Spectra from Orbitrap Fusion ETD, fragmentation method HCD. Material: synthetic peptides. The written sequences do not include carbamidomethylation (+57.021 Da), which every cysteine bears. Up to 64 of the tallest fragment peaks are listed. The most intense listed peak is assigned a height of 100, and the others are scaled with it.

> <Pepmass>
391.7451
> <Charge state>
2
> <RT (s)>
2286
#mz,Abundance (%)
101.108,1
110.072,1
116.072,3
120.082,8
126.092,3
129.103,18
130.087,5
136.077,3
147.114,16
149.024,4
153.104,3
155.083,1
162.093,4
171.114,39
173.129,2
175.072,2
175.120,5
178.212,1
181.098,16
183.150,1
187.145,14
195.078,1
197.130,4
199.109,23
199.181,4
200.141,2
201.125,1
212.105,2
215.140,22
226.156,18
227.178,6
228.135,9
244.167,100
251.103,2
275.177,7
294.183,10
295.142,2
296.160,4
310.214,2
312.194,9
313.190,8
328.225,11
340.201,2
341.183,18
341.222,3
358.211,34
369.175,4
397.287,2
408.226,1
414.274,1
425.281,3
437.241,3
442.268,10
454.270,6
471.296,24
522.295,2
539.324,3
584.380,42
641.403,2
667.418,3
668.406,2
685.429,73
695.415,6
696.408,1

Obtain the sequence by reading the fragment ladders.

At charge 2+, a precursor m/z of 391.7451 gives a neutral mass of 781.476 Da.

y ions read from the C-terminal end; the starting point is water plus a proton (19.018):
y1 147.114: +128.096 = K
y2 244.167: +97.053 = P
y3 358.211: +114.044 = N
y4 471.296: +113.085 = L/I
y5 584.380: +113.084 = L/I
y6 685.429: +101.049 = T
Last y ion to whole peptide (MH+): 97.05 = P

Start at 1.007 (a proton) and follow the b series from the N-terminus:
b2 199.109: +198.102 = a gap consistent with P + T
b3 312.194: +113.085 = L/I
b4 425.281: +113.087 = L/I
b5 539.324: +114.043 = N
Spacing between the final b ion and MH+ minus water: 225.15 = a gap consistent with K + P

Assigned peptide PTLLNPK, theoretical mass 781.470 Da. Telling L from I takes more than these masses.

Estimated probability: 0.99
Assignments: y2 = 244.167; y6 = 685.429; y5 = 584.380; a2 = 171.114; y3 = 358.211; y4 = 471.296; b2 = 199.109; int(TL) = 215.140; y3-NH3 = 341.183; y2-H2O = 226.156; y1-H2O = 129.103; b2-H2O = 181.098; y1 = 147.114; int(TL-CO) = 187.145; int(TLL) = 328.225; int(TLLN) = 442.268; b3-H2O = 294.183; b3 = 312.194; int(LN) = 228.135; int(LL) = 227.178; y4-NH3 = 454.270; y1-NH3 = 130.087; int(LL-CO) = 199.181; int(TL-H2O) = 197.130; int(LLN) = 341.222; b4 = 425.281; y6-H2O = 667.418; b5 = 539.324; int(LN-CO) = 200.141; b5-NH3 = 522.295; int(NP) = 212.105; y6-NH3 = 668.406; int(TLL-H2O) = 310.214; y3-H2O = 340.201; a4 = 397.287; imm(K) = 101.108